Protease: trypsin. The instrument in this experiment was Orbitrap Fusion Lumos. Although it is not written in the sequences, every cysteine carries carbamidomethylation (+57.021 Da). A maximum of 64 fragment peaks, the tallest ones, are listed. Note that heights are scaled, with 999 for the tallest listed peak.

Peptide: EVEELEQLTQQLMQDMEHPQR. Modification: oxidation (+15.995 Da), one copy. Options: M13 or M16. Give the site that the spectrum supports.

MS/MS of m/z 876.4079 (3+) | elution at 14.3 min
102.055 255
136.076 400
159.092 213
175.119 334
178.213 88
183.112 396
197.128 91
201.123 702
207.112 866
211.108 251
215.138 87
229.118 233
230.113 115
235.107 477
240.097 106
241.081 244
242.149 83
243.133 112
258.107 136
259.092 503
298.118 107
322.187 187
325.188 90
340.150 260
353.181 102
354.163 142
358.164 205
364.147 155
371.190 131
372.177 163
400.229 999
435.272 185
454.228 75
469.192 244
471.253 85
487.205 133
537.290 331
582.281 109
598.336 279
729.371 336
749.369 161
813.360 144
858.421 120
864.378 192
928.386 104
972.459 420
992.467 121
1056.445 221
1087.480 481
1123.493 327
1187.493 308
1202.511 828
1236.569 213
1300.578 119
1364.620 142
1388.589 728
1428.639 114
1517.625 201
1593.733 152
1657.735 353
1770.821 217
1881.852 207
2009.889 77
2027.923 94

Site: M16. Peptide: EVEELEQLTQQLMQDM(ox)EHPQR. With the modification on M16 there is a fit to y6+ at 813.360, y7+ at 928.386 and y8+ at 1056.445; with it on M13 there is not.

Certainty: secure, 99%
Assigned peaks:
  175.12 y1+
  400.23 y3+
  537.29 y4+
  813.36 y6+
  928.39 y7+
  1056.45 y8+
  1187.49 y9+
  1300.58 y10+
  1428.64 y11+
  1657.74 y13+
  1770.82 y14+
  2027.92 y16+
  229.12 b2+
  358.16 b3+
  487.21 b4+
  749.37 y6-CH4SO+
  1123.49 y9-CH4SO+
  1236.57 y10-CH4SO+
  1593.73 y13-CH4SO+
  1881.85 y15-NH3+
  2009.89 y16-H2O+
  211.11 b2-H2O+
  340.15 b3-H2O+
  469.19 b4-H2O+
  582.28 b5-H2O+
  102.06 a1+
  201.12 a2+
  353.18 internal LEQ-H2O
  354.16 internal EEL-H2O
  371.19 internal LEQ
  372.18 internal EEL
  471.25 internal QLTQ